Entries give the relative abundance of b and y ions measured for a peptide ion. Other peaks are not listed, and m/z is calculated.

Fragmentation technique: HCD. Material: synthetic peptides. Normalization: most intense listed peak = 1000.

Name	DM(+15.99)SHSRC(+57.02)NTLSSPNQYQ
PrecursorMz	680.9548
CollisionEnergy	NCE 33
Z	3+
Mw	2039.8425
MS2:
147.0764 = 1000 y1
263.0696 = 40 b2
310.1397 = 390 y2
350.1017 = 10 b3
487.1606 = 30 b4
502.6873 = 50 b8++
553.2111 = 210 b9++
609.7532 = 150 b10++
649.2940 = 20 y5
653.2692 = 150 b11++
696.7852 = 160 b12++
730.2937 = 20 b6
736.3260 = 20 y6
745.3116 = 20 b13++
802.3330 = 110 b14++
866.3623 = 90 b15++
1105.4149 = 10 b9
1218.4990 = 40 b10
1305.5310 = 10 b11
1392.5631 = 20 b12

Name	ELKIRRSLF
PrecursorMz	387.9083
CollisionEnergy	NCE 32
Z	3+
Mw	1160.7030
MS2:
166.0863 = 320 y1
279.1703 = 20 y2
339.7059 = 60 y5++
396.2480 = 430 y6++
398.7612 = 20 b6++
442.2773 = 180 b7++
460.2954 = 1000 y7++
498.8193 = 210 b8++
516.8375 = 300 y8++

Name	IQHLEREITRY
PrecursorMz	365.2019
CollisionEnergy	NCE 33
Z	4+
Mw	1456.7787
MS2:
182.0812 = 70 y1
220.1186 = 180 y3++
338.1823 = 40 y2
379.2088 = 30 b3
406.2193 = 180 y9+++
419.2325 = 180 y6++
439.2299 = 150 y3
483.7538 = 410 y7++
540.2958 = 1000 y8++
552.3140 = 110 y4
608.8253 = 170 y9++
681.3566 = 100 y5

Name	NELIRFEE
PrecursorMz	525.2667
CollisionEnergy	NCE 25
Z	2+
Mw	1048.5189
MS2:
148.0604 = 140 y1
244.0928 = 530 b2
357.1768 = 310 b3
403.7240 = 20 y6++
424.1714 = 40 y3
451.7402 = 40 b7++
468.2453 = 30 y7++
470.2609 = 40 b4
580.2725 = 360 y4
626.3621 = 50 b5
693.3566 = 680 y5
773.4304 = 40 b6
806.4407 = 1000 y6
902.4730 = 110 b7
935.4833 = 50 y7

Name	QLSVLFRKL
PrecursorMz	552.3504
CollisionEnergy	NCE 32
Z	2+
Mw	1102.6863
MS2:
132.1019 = 70 y1
242.1499 = 110 b2
260.1969 = 40 y2
329.1819 = 40 b3
338.7289 = 40 y5++
388.2631 = 30 y6++
416.2980 = 80 y3
431.7791 = 70 y7++
486.8031 = 60 b8++
488.3211 = 20 y8++
563.3664 = 370 y4
676.4504 = 580 y5
775.5189 = 210 y6
862.5509 = 1000 y7
975.6349 = 80 y8

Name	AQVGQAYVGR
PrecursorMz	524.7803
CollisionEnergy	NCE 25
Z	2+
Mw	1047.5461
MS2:
175.1190 = 10 y1
200.1030 = 870 b2
232.1404 = 90 y2
299.1714 = 190 b3
331.2088 = 50 y3
356.1928 = 50 b4
425.2325 = 100 y8++
484.2514 = 10 b5
489.2618 = 50 y9++
494.2722 = 140 y4
555.2885 = 30 b6
565.3093 = 220 y5
693.3679 = 130 y6
750.3893 = 880 y7
817.4203 = 10 b8
849.4577 = 1000 y8

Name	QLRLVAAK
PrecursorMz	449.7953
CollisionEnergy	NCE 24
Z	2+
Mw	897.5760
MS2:
147.1128 = 700 y1
218.1499 = 350 y2
289.1870 = 190 y3
341.2239 = 190 b6++
376.7425 = 30 b7++
610.4035 = 210 b5
657.4406 = 40 y6
681.4406 = 590 b6
752.4777 = 1000 b7

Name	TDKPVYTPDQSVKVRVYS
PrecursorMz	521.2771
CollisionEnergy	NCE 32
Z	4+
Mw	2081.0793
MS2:
106.0499 = 30 y1
217.0819 = 40 b2
269.1132 = 20 y2
345.1768 = 20 b3
352.6843 = 20 b6++
376.2267 = 10 y6++
403.2082 = 30 b7++
426.5665 = 230 y11+++
460.2490 = 20 y12+++
469.2769 = 20 y8++
524.2827 = 110 y4
533.3062 = 110 y9++
541.2980 = 140 b5
579.9772 = 10 y15+++
590.8196 = 150 y10++
622.6755 = 10 y16+++
623.3511 = 110 y5
639.3461 = 1000 y11++
689.8699 = 170 y12++
704.3614 = 160 b6
751.4461 = 120 y6
771.4016 = 40 y13++
805.4091 = 20 b7
850.5145 = 50 y7
869.4622 = 20 y15++
937.5466 = 70 y8
1065.6051 = 30 y9
1180.6321 = 30 y10
1277.6848 = 10 y11

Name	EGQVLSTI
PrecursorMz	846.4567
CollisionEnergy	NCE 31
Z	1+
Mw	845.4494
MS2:
187.0713 = 10 b2
233.1496 = 100 y2
315.1299 = 1000 b3
320.1816 = 40 y3
414.1983 = 470 b4
433.2657 = 40 y4
527.2824 = 170 b5
614.3144 = 60 b6
715.3621 = 10 b7

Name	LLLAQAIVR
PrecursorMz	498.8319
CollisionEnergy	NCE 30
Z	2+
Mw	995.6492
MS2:
175.1190 = 90 y1
227.1754 = 570 b2
274.1874 = 30 y2
293.6872 = 30 y5++
340.2595 = 100 b3
385.7478 = 50 y7++
387.2714 = 60 y3
411.2966 = 20 b4
442.2898 = 20 y8++
458.3085 = 170 y4
539.3552 = 10 b5
586.3671 = 320 y5
657.4042 = 640 y6
770.4883 = 1000 y7
883.5724 = 90 y8

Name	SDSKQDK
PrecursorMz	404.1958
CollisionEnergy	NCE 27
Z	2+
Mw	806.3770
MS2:
147.1128 = 280 y1
203.0663 = 380 b2
259.6503 = 10 y4++
262.1397 = 90 y2
290.0983 = 20 b3
303.1663 = 1000 y5++
360.6798 = 360 y6++
390.1983 = 190 y3
518.2933 = 110 y4
546.2518 = 40 b5
605.3253 = 720 y5
720.3522 = 150 y6

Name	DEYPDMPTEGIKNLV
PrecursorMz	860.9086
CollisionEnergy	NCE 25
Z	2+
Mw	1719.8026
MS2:
231.1703 = 30 y2
245.0768 = 360 b2
345.2133 = 20 y3
408.1401 = 170 b3
473.3082 = 150 y4
505.1929 = 10 b4
551.3022 = 10 y10++
586.3923 = 10 y5
620.2198 = 50 b5
643.4138 = 70 y6
657.3421 = 1000 y12++
738.8738 = 360 y13++
745.8270 = 40 b13++
751.2603 = 150 b6
772.4564 = 30 y7
802.3691 = 140 b14++
873.5040 = 10 y8
970.5568 = 340 y9
1078.4033 = 20 b9
1101.5973 = 50 y10
1216.6241 = 30 y11
1248.5089 = 30 b11
1313.6770 = 210 y12

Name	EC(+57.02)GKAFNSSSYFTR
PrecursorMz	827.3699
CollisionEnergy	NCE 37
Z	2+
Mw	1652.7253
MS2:
175.1190 = 270 y1
276.1666 = 80 y2
290.0805 = 130 b2
347.1020 = 40 b3
423.2350 = 110 y3
546.2341 = 130 b5
586.2984 = 100 y4
673.3304 = 150 y5
693.3025 = 50 b6
760.3624 = 200 y6
762.8486 = 30 y13++
847.3945 = 440 y7
961.4374 = 580 y8
1108.5059 = 810 y9
1179.5430 = 1000 y10
1307.6378 = 70 y11
1364.6593 = 200 y12